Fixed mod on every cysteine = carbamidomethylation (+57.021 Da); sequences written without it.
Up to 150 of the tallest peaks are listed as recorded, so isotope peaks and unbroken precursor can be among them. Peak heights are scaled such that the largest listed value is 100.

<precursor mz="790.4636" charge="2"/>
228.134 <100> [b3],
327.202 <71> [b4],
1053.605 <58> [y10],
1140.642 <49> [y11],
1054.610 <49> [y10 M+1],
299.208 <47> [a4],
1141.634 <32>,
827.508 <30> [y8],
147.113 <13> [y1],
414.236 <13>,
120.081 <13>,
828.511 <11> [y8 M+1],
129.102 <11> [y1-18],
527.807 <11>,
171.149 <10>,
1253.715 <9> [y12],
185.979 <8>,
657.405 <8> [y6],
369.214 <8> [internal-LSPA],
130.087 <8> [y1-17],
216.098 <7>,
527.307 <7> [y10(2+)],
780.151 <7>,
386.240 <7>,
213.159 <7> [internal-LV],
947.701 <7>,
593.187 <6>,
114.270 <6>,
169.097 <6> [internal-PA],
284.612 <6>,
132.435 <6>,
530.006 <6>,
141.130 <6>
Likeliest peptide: GGLVISPEGLSPAVRK 0.90
Molecular formula: C70H122N20O21
Theoretical neutral mass: 1578.9093 Da
Cleavages seen: 7 of 15
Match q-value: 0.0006
Neutral mass: 1578.913 Da
Residues whose order the peaks leave open: G1-L3, P7-E8, G9-L10, S11-R15

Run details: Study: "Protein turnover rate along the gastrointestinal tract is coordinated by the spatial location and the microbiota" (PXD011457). The sample was obtained from Mus musculus. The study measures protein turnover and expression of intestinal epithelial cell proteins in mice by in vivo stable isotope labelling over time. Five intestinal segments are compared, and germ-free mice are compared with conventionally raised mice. Experimental condition: fraction: SAX fraction pH 11. The protease used was trypsin. Peptide fragmentation: HCD.